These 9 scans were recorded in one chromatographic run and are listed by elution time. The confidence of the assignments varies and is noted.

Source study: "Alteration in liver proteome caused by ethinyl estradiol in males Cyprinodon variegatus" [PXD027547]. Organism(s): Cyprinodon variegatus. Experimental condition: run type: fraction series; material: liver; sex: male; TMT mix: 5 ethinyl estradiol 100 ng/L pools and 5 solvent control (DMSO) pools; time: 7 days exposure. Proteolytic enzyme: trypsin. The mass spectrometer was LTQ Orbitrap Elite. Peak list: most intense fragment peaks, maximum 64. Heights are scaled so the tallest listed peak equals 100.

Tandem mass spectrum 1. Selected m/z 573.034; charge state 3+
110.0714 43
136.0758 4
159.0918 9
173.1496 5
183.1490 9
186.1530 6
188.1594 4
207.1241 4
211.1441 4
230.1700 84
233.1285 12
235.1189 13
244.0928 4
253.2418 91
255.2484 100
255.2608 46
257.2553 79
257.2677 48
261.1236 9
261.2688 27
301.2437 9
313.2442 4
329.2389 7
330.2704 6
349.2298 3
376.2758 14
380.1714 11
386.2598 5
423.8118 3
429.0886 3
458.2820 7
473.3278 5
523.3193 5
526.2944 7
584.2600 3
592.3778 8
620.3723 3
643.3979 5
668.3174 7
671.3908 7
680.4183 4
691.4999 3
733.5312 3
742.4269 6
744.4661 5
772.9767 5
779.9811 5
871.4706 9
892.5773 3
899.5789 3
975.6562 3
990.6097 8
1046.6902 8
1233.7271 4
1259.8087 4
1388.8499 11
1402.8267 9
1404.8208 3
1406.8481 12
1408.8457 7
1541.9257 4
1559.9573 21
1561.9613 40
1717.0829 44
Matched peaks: 230.1700 cleaved tag; 1717.0829 precursor+; 376.2758 y1+; 1388.8499 y8+; 301.2437 a1+; 871.4706 b6+; 1046.6902 y5+; 671.3908 b4+; 458.2820 b2+; 329.2389 b1+; 742.4269 b5+; 643.3979 a4+; 1259.8087 y7+; 423.8118 y3++; 975.6562 y4+; 733.5312 y2+
Assignment: (tmt)-VENVAELK(tmt)K(tmt) (90%)
Chemical formula: C69[13C]12H140N15[15N]3O21; Bonds covered: 7 of 8; Observed mass: 1716.080 Da

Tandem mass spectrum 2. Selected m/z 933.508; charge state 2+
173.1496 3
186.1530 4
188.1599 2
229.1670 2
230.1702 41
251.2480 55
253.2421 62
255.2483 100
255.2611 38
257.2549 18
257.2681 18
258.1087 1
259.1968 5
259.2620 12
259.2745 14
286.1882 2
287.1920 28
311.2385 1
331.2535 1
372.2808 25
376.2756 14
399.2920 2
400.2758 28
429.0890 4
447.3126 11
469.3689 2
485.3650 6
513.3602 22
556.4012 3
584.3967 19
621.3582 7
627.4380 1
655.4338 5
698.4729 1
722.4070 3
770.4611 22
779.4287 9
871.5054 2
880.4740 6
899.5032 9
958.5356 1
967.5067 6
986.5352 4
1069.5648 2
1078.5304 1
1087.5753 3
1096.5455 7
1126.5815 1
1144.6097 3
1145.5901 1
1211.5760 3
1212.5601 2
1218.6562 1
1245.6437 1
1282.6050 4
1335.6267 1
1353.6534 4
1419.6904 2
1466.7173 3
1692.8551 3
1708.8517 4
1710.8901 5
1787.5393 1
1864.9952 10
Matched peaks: 230.1702 cleaved tag; 287.1920 b1+; 400.2758 b2+; 372.2808 a2+; 513.3602 b3+; 770.4611 b6+; 584.3967 b4+; 376.2756 y1+; 447.3126 y2+; 899.5032 b7+; 779.4287 y5+; 1096.5455 y8+; 485.3650 a3+; 967.5067 y7+; 880.4740 y6+; 259.1968 a1+; 655.4338 b5+; 1282.6050 y10+; 1353.6534 y11+; 986.5352 b8+; 722.4070 y4+; 556.4012 a4+; 1211.5760 y9+; 1144.6097 b10+; 1087.5753 b9+; 871.5054 a7+; 1069.5648 b9-H2O+; 1419.6904 b12+; 958.5356 a8+; 627.4380 a5+; 1078.5304 y8-H2O+; 258.1087 int. AAD
Assignment: (tmt)-GILAADESTGSM(cam)AK(tmt) (75%)
Observed mass: 1865.001 Da

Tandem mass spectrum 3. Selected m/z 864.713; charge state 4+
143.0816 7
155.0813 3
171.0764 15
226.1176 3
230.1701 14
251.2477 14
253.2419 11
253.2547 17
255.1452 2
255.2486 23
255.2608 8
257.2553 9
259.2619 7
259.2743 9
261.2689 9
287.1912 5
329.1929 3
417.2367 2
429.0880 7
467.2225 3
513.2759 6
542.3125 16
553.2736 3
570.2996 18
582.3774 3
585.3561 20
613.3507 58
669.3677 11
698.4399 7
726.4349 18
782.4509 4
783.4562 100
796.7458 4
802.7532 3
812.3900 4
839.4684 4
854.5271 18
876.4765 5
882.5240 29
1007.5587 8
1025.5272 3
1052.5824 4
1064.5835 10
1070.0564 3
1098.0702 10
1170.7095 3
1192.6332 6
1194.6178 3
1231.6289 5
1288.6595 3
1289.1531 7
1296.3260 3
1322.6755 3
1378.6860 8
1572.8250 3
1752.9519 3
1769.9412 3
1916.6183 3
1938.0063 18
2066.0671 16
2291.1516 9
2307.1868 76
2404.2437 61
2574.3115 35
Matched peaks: nothing assigned
Assignment: unassigned
Observed mass: 3454.823 Da

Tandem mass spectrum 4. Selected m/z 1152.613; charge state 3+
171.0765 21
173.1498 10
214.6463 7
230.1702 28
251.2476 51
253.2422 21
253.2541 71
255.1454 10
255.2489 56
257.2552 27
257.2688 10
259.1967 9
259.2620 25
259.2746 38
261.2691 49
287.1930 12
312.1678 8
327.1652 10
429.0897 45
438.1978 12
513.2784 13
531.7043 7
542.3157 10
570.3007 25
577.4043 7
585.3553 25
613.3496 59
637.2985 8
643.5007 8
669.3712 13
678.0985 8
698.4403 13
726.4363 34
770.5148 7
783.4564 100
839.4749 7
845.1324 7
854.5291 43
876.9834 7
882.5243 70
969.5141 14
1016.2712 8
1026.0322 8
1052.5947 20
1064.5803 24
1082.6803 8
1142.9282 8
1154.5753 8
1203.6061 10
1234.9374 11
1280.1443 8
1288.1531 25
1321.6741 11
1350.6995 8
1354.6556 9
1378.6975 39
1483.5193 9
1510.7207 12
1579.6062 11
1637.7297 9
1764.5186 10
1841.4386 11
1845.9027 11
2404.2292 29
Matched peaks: 783.4564 b7+; 882.5243 b8+; 613.3496 b5+; 854.5291 a8+; 1378.6975 y15+; 726.4363 b6+; 2404.2292 y23+; 230.1702 cleaved tag; 570.3007 y6+; 585.3553 a5+; 1064.5803 y12+; 1052.5947 b10+; 698.4403 a6+; 669.3712 y7+; 513.2784 y5+; 287.1930 b1+; 1321.6741 y14+; 327.1652 int. PTGA; 542.3157 b4+; 255.1454 y2-NH3+; 259.1967 a1+; 312.1678 y3-NH3+; 839.4749 y9+
Assignment: (tmt)-GPTGAIGVP(ox)GP(ox)P(ox)GAQGEK(tmt)GEQGPAGIVGPSGPR (35%)
Observed mass: 3454.817 Da

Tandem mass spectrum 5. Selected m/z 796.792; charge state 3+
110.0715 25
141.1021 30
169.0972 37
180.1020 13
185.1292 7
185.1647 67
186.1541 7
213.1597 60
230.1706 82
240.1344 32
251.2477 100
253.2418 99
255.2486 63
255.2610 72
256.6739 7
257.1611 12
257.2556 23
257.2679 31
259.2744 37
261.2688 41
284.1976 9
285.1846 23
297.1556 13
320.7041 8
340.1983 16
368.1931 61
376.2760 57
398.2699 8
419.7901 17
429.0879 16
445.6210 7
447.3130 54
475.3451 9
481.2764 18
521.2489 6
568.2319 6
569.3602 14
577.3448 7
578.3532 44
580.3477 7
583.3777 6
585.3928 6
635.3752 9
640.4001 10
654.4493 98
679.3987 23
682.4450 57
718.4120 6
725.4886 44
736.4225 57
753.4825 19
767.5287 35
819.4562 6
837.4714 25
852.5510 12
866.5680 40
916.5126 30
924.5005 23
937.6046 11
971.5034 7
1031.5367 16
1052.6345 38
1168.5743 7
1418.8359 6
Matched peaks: 230.1706 cleaved tag; 185.1647 a2+; 213.1597 b2+; 682.4450 int. PGK(tmt)GI; 736.4225 y5+; 376.2760 y1+; 447.3130 y2+; 578.3532 y3+; 837.4714 y6+; 924.5005 y7+; 679.3987 y4+; 569.3602 int. PGK(tmt)G; 852.5510 b7+; 284.1976 b3+; 398.2699 b6++; 1168.5743 y9+; 583.3777 int. APGK(tmt); 819.4562 y6-H2O+; 585.3928 int. GK(tmt)GI; 718.4120 y5-H2O+
Assignment: IVAPGK(tmt)GILAADESTGTMAK(tmt) (99%)
Chemical formula: C99[13C]8H184N24[15N]2O32S; Bonds covered: 12 of 19; Observed mass: 2387.354 Da

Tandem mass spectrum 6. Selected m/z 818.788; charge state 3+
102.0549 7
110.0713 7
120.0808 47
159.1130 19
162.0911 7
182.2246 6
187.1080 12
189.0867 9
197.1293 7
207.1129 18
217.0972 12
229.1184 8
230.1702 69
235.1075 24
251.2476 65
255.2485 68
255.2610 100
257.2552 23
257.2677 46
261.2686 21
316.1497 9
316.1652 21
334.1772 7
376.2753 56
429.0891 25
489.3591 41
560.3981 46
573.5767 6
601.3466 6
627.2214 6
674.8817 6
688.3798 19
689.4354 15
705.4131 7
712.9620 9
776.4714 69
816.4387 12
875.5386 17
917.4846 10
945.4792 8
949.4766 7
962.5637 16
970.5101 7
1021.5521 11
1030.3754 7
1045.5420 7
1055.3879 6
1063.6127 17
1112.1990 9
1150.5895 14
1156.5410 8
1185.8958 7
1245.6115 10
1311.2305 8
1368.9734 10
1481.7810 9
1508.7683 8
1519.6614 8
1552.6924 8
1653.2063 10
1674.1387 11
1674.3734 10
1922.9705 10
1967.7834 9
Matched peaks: 230.1702 cleaved tag; 776.4714 y5+; 376.2753 y1+; 120.0808 immonium F; 560.3981 y3+; 489.3591 y2+; 235.1075 b2+; 316.1652 b3-H2O+; 688.3798 int. ESNK(tmt); 207.1129 a2+; 1063.6127 y8+; 875.5386 y6+; 962.5637 y7+; 689.4354 y4+; 1150.5895 b8+; 217.0972 b2-H2O+; 1021.5521 b7+; 316.1497 int. SVE; 334.1772 b3+; 102.0549 immonium E; 601.3466 int. NK(tmt)E
Assignment: FSVESNK(tmt)EQLTSVSEALK(tmt) (99%)
Chemical formula: C102[13C]8H182N24[15N]2O36; Bonds covered: 12 of 17; Observed mass: 2453.342 Da

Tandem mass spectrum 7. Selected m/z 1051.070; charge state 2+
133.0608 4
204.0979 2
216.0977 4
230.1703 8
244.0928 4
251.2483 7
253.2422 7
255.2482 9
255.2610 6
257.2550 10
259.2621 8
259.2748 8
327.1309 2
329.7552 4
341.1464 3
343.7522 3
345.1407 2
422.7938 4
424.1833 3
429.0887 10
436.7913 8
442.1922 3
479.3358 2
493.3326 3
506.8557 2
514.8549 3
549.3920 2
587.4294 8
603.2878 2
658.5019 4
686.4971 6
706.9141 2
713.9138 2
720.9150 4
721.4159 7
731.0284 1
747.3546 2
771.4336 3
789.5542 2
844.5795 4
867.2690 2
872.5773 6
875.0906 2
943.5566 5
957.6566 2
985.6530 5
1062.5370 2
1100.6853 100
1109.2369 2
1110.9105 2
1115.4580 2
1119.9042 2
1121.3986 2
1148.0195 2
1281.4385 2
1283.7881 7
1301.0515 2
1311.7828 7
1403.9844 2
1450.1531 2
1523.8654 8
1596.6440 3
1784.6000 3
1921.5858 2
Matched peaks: 1100.6853 b5+; 230.1703 cleaved tag; 1523.8654 b9-H2O+; 587.4294 b1+; 1311.7828 b7+; 1283.7881 a7+; 686.4971 b2+; 872.5773 b3+; 985.6530 b4+; 133.0608 y1+; 216.0977 int. TN; 844.5795 a3+; 658.5019 a2+; 244.0928 int. NE; 720.9150 b8++; 341.1464 int. PNE; 771.4336 b9++; 442.1922 int. PNET; 345.1407 int. NET; 204.0979 y2+; 327.1309 int. DPN
Assignment: (tmt)-K(tmt)VWLDPNETNEIAN (99%)
Chemical formula: C88[13C]8H151N21[15N]2O29; Bonds covered: 10 of 13; Observed mass: 2100.125 Da

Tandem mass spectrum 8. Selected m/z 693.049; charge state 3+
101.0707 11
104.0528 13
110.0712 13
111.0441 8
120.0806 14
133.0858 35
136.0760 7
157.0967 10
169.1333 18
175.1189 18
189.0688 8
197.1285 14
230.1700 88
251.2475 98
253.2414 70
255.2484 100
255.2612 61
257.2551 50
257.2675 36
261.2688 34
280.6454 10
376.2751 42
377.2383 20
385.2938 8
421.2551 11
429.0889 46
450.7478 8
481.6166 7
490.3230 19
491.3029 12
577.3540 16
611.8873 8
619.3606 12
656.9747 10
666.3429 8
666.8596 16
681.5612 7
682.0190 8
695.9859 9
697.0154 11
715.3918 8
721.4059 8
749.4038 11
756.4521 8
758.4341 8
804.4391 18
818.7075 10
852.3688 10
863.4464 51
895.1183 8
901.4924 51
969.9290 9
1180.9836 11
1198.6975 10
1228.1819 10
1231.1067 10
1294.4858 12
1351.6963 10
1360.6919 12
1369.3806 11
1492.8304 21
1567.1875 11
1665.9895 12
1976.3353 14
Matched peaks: 230.1700 cleaved tag; 901.4924 y6+; 863.4464 b6+; 376.2751 y1+; 377.2383 b1+; 490.3230 b2+; 804.4391 y5+; 577.3540 b3+; 120.0806 immonium F; 491.3029 y2+; 619.3606 y3+; 101.0707 immonium Q; 749.4038 b5+; 721.4059 a5+
Assignment: (tmt)-FLSN(deam)GNVTIPGQQDK(tmt) (90%)
Chemical formula: C86[13C]8H151N21[15N]2O29; Bonds covered: 10 of 14; Observed mass: 2076.125 Da

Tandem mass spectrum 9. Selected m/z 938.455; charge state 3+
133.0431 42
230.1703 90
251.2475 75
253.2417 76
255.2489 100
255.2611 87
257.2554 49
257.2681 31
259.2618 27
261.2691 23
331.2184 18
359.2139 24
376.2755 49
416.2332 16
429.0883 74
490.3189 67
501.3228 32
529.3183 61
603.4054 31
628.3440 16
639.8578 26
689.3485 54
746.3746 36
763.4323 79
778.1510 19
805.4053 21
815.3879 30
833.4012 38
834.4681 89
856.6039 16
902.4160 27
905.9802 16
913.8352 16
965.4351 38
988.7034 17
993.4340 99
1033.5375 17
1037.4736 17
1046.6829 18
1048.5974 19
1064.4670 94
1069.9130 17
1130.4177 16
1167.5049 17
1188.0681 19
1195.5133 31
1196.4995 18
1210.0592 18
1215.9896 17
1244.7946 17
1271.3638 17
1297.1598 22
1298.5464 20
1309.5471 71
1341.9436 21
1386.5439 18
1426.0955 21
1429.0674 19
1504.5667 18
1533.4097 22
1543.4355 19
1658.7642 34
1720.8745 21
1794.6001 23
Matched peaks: 993.4340 b7+; 1064.4670 b8+; 230.1703 cleaved tag; 834.4681 y5+; 763.4323 y4+; 1309.5471 b10+; 490.3189 y2+; 529.3183 b3+; 689.3485 b4+; 376.2755 y1+; 133.0431 immonium C(cam); 965.4351 a7+; 833.4012 b6+; 746.3746 b5+; 501.3228 a3+; 603.4054 y3+; 1195.5133 b9+; 815.3879 b6-H2O+; 359.2139 b1+; 805.4053 a6+; 1048.5974 y7+; 331.2184 a1+; 416.2332 b2+
Assignment: (tmt)-EGIC(cam)GSC(cam)AMNIN(deam)GGNTLAC(cam)LNK(tmt) (70%); alternatively (tmt)-EGIC(cam)GSC(cam)AMNINGGN(deam)TLAC(cam)LNK(tmt) (20%)
Observed mass: 2812.343 Da